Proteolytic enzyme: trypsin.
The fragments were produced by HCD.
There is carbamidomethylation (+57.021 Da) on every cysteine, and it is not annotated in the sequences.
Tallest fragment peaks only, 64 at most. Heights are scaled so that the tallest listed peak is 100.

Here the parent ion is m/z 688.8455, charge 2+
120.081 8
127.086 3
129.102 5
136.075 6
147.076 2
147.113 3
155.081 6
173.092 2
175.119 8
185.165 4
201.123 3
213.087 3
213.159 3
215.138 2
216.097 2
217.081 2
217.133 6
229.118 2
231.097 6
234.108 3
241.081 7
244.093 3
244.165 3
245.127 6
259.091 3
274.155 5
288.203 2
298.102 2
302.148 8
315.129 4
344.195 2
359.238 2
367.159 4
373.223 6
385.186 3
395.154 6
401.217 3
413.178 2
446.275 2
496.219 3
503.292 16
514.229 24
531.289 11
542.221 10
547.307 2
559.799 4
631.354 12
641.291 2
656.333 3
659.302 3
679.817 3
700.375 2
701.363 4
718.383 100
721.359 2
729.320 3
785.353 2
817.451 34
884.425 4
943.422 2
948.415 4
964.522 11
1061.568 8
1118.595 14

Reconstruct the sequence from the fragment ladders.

Given a precursor m/z of 688.8455 and a charge of 2+, the neutral mass equals 1375.676 Da.

y ladder from the C-terminus, baseline water + proton = 19.018:
y1 175.119: +156.101 = R
y2 288.203: +113.084 = L/I
y3 359.238: +71.035 = A
y4 446.275: +87.037 = S
y5 503.292: +57.017 = G
y6 631.354: +128.062 = Q
y7 718.383: +87.029 = S
y8 817.451: +99.068 = V
y9 964.522: +147.071 = F
y10 1061.568: +97.046 = P
y11 1118.595: +57.027 = G
Gap from the last y ion to MH+: 258.09 = a gap consistent with E + E

For the b series, read from the N-terminus and start from a proton (1.007):
b2 259.091: +258.084 = a gap consistent with E + E
b(n) 659.302: +400.211 = a stretch of undetermined residues

These singly charged ions give only part of the sequence: <258.084>GPFVSQGSALR. L = Leu or Ile.

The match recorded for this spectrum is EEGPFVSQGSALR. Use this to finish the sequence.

The gap of 258.084 is EE, calculated 258.085.
Whole peptide: calculated 1375.673 Da, measured 1375.676.

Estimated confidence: near certain
Assigned peaks:
mz,ion
120.08,imm. F
127.09,internal GP-CO
155.08,internal GP
175.12,y_1
216.10,internal SQ
217.13,internal PF-CO
231.10,a_2
241.08,b_2-H2O
245.13,internal PF
259.09,b_2
288.20,y_2
298.10,b_3-H2O
302.15,internal GPF
344.20,internal PFV
359.24,y_3
395.15,b_4-H2O
401.22,internal GPFV
446.28,y_4
503.29,y_5
531.29,y_10^2
542.22,b_5-H2O
559.80,y_11^2
631.35,y_6
641.29,b_6-H2O
659.30,b_6
700.38,y_7-H2O
701.36,y_7-NH3
718.38,y_7
817.45,y_8
964.52,y_9
1061.57,y_10
1118.60,y_11